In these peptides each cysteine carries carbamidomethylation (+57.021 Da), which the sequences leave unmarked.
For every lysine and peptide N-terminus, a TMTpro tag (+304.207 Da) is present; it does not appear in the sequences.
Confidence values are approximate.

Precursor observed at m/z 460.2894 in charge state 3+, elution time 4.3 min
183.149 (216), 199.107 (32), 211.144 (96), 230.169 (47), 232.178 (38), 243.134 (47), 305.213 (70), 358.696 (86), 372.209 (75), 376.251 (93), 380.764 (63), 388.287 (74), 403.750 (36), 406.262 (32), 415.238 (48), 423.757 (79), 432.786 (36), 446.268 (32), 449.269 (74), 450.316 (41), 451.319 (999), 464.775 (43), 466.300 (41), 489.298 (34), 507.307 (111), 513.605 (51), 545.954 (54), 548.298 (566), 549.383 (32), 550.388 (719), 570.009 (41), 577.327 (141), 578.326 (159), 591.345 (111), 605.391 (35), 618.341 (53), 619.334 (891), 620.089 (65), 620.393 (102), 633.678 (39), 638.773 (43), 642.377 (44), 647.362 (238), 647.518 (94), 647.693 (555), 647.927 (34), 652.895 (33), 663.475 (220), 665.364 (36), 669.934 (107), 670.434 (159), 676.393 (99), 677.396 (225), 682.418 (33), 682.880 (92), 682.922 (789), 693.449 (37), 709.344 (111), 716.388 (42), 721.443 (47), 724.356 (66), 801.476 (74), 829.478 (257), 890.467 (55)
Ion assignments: 451.319 is y1 +K; 550.388 is y2 +V; 663.475 is y3 +L; 380.764 is y4 2+ +P; 376.251 is b1 +A; 548.298 is b3 +GD; 619.334 is b4 +A; 716.388 is b5 +P; 829.478 is b6 +L; 591.345 is a4; 801.476 is a6; 183.149 is PL-CO internal; 211.144 is PL internal; 305.213 is cleaved tag
Putative peptide: AGDAPLVK (firm)
Modifications: only the fixed ones
Precursor error: -1.0 ppm
Matched intensity: 49%
Bonds covered: 6 of 7
From protein: Protocadherin-9 (PCDH9, Q9HC56)
Organism: Homo sapiens
Observed mass: 1377.846 Da

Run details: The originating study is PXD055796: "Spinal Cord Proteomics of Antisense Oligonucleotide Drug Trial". Taxonomy: Homo sapiens. The sample: run type: fraction series; material: spinal cord tissue; extract: high-pH reversed-phase peptide fraction; fraction: 86. Proteins were subjected to digestion with trypsin. Fragmentation by HCD; spectra measured on Orbitrap Astral.